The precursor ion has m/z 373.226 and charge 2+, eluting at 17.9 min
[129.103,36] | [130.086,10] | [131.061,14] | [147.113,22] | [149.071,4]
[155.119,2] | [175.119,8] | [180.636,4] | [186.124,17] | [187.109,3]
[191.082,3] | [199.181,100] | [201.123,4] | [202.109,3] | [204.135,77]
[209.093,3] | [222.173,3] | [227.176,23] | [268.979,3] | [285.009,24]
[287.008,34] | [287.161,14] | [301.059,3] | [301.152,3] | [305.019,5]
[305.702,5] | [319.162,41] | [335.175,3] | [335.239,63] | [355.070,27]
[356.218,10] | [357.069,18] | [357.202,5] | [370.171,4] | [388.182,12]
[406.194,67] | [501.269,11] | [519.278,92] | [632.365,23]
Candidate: IIISDGK (prob. 99%)
Chemical formula: C33H60N8O11
Calculated mass: 744.4382 Da
Intensity explained: 67%
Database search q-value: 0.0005
Measured neutral mass: 744.437 Da
Cleavage: one end was not made by the enzyme
Residues whose order the peaks leave open: none
Interpreted peaks:
a2: 199.18
y5: 519.28
y2: 204.14
y4: 406.19
y3: 319.16
y1-H2O: 129.10
b2: 227.18
y6: 632.37
y1: 147.11
y2-H2O: 186.12
y4-H2O: 388.18
y5-H2O: 501.27
y1-NH3: 130.09
int(IS): 201.12
y2-NH3: 187.11
y3-H2O: 301.15

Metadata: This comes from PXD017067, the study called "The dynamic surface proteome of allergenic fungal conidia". Live conidia washed in ammonium bicarbonate, shaved with trypsin for 5 min, filtered and dried; secreted proteins purified by C4 SPE and digested. Nano-RSLC C18 reversed-phase, Q Exactive Plus/HF, positive mode, Top10 DDA with HCD. Recorded for this sample: material: resting conidia. Protein digestion was performed with trypsin.